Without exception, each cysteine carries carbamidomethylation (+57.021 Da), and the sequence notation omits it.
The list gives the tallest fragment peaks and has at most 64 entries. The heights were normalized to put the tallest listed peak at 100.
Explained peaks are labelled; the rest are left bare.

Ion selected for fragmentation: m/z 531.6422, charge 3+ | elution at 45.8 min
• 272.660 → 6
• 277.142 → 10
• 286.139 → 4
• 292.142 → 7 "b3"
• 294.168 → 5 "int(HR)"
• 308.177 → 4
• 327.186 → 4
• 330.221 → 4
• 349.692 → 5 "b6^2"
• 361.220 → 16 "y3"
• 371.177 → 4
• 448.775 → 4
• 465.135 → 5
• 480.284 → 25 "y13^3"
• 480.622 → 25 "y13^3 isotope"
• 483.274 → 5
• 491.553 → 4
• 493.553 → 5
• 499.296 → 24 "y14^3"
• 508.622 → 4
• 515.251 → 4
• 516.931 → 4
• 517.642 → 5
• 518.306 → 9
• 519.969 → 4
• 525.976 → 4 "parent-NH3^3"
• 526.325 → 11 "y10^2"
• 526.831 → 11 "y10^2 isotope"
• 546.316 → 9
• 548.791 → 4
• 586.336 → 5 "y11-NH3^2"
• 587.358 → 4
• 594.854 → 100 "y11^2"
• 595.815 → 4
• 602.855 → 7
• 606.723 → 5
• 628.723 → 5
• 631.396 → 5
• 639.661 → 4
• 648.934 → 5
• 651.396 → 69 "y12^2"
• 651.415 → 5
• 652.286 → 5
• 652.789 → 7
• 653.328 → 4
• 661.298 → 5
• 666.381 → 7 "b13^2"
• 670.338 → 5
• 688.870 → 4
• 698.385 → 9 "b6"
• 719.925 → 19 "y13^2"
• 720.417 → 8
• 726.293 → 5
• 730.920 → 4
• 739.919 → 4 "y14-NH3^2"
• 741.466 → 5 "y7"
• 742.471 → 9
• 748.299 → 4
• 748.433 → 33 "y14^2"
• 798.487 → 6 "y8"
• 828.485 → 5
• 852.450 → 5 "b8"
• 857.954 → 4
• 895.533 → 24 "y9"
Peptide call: PGHIHRPGPIGIVSR (99%)
Mods: none
Chemical formula: C71H117N25O17
Theoretical neutral mass: 1591.9059 Da
Mass error: -0.7 ppm
Intensity explained: 66%
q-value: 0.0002
Observed mass: 1591.905 Da
Termini: one end was not made by the enzyme
Residues the ladder does not order: P9-I12, S14-R15

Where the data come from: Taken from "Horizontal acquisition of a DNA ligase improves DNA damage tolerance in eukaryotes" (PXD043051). Species sampled: Adineta vaga. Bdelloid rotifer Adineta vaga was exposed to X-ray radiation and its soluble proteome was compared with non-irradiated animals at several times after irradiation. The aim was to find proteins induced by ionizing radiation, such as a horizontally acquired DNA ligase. Sample conditions: material: whole animal soluble protein extract. Digest: trypsin. Recorded on timsTOF Pro.